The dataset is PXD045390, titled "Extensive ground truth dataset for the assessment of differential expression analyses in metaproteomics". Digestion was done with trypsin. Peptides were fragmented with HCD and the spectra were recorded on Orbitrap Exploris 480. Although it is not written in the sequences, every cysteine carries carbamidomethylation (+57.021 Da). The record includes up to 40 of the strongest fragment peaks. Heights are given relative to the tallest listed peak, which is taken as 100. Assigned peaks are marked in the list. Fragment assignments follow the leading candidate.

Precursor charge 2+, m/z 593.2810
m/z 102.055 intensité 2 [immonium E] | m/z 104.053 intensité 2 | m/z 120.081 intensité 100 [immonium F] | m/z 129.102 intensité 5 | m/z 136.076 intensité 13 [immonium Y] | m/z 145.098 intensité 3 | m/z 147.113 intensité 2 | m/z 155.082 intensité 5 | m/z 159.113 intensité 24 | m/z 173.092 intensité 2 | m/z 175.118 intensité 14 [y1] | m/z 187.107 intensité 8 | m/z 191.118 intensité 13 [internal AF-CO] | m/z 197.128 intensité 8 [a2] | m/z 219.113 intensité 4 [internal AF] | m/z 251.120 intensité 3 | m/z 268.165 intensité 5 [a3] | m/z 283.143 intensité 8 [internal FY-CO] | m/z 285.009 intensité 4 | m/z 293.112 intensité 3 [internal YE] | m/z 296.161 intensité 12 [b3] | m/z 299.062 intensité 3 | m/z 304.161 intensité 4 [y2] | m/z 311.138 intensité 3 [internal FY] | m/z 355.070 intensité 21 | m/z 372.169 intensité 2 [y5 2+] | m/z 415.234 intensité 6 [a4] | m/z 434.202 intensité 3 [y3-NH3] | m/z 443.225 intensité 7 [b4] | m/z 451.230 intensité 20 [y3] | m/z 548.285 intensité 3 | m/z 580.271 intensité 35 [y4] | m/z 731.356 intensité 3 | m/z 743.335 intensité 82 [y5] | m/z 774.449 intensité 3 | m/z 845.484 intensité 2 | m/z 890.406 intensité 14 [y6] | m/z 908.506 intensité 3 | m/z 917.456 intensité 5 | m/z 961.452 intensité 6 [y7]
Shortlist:
1. [Gln->pyro-Glu]-QIAFYEFER | 99%
Mass error: -2.3 ppm
Intensity explained: 78%
Bond coverage: 7 of 8
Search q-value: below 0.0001
Observed mass: 1184.547 Da